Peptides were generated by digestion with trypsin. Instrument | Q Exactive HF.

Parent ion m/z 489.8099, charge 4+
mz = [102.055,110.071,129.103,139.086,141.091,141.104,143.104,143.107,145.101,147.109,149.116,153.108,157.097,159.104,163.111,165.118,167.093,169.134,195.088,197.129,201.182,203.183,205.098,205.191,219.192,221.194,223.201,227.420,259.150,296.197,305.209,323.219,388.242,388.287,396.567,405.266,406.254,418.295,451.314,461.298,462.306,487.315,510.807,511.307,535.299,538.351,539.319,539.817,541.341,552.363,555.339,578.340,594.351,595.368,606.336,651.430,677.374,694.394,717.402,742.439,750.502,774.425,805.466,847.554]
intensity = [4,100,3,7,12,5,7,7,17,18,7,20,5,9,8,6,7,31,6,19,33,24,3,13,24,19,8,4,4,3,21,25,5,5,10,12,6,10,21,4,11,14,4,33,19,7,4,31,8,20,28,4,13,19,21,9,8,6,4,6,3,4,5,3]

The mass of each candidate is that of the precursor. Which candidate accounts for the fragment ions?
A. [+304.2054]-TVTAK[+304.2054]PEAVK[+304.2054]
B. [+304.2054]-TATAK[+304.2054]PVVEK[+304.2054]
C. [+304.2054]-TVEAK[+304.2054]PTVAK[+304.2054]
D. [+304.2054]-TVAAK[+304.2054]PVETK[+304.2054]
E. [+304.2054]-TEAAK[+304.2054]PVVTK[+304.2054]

E. Ion types: b and y; matched: 2 for A, 4 for B, 2 for C, 3 for D and 10 for E.

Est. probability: 0.99
Marked peaks: y1 (451.314), y2 (552.363), y3 (651.430), y4 (750.502), y5 (847.554), b1 (406.254), b2 (535.299), b3 (606.336), b4 (677.374), b5²⁺ (555.339), a3 (578.340), immonium E (102.055), whole tag (305.209)